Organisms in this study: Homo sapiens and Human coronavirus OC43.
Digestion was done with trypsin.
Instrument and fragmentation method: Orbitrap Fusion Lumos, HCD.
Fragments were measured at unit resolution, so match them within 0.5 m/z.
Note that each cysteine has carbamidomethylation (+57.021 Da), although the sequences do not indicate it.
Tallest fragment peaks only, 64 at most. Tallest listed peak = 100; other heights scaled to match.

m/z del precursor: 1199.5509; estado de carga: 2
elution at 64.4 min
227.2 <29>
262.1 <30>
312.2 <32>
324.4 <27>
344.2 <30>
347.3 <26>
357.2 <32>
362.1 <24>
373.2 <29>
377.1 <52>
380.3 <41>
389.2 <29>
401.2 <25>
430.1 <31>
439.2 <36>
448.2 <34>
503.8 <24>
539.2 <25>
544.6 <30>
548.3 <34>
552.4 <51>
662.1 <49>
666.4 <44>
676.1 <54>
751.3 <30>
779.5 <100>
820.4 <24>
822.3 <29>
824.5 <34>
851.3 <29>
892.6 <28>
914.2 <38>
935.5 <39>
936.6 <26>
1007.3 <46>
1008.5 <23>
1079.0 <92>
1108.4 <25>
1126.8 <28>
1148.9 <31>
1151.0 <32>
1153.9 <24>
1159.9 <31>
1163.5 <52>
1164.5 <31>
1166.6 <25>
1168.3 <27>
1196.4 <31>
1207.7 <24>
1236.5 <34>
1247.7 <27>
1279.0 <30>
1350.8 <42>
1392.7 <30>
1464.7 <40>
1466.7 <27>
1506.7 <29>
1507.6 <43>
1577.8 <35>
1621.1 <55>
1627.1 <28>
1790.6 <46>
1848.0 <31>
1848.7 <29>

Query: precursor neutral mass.
2397.087 Da [(m/z − 1.00728) × 2].

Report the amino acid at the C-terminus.
Lysine (K).

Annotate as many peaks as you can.
m/z 262.1: y(2)
m/z 377.1: y(3)
m/z 448.2: y(4)
m/z 662.1: y(6)
m/z 822.3: y(7)
m/z 935.5: y(8)
m/z 1163.5: y(10)
m/z 1506.7: y(13)
m/z 1079.0: y(20)(2+)
m/z 380.3: b(3)
m/z 552.4: b(5)
m/z 666.4: b(7)
m/z 779.5: b(8)
m/z 892.6: b(9)
m/z 1007.3: b(10)
m/z 1350.8: b(13)
m/z 676.1: b(13)(2+)
m/z 1126.8: b(21)(2+)
m/z 362.1: b(3)-H2O
m/z 751.3: a(8)
m/z 1207.7: a(12)
m/z 936.6: y(8) M+1
m/z 1008.5: b(10) M+1
m/z 1164.5: y(10) M+1

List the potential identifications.
1) LEHGDGGILDLDDILCDVADDK (firm)

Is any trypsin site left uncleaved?
The peptide contains none.

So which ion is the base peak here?
The peak at m/z 779.5 is the ion b(8), which here means the first 8 residues (LEHGDGGI), charge 1+.

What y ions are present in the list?
y2, y3, y4, y6, y7, y8, y10, y13 and y20.

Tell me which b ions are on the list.
b3, b5, b7, b8, b9, b10, b13 and b21.